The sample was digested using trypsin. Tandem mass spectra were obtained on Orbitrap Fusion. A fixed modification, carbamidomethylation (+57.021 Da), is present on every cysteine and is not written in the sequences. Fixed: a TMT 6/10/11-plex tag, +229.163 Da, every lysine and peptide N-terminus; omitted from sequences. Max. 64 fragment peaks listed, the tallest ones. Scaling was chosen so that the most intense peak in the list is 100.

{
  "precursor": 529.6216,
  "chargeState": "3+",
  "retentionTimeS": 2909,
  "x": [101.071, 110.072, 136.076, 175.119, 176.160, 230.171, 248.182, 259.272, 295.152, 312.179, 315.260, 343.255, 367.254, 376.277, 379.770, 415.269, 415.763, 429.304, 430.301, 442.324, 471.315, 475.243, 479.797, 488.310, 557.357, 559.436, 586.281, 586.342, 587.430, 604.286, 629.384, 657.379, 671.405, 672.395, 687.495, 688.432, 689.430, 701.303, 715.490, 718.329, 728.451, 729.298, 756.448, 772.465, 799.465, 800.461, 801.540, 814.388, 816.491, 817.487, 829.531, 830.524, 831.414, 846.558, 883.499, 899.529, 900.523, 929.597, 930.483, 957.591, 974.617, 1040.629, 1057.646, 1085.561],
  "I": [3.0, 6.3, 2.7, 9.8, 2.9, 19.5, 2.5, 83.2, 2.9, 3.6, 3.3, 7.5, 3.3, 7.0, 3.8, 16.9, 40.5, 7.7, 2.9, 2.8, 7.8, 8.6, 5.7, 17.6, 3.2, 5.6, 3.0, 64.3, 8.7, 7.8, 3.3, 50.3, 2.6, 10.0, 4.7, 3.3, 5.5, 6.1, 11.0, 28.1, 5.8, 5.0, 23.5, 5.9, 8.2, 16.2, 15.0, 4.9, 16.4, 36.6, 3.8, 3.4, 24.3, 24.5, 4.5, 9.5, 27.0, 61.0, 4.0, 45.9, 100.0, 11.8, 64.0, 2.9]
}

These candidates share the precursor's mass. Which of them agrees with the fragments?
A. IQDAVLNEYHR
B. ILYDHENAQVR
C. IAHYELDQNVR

The answer is A, IQDAVLNEYHR. Ion matches (b and y): 12 for A, 2 for B and 2 for C.

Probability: 0.99
Matched peaks:
y1: 175.119
y2: 312.179
y3: 475.243
y4: 604.286
y5: 718.329
y6: 831.414
y7: 930.483
b1: 343.255
b2: 471.315
b3: 586.342
b4: 657.379
b5: 756.448
y2-NH3: 295.152
y4-H2O: 586.281
y5-NH3: 701.303
y6-NH3: 814.388
a1: 315.260
a4: 629.384
a5: 728.451
immonium Q: 101.071
immonium H: 110.072
immonium Y: 136.076
tag ion: 230.171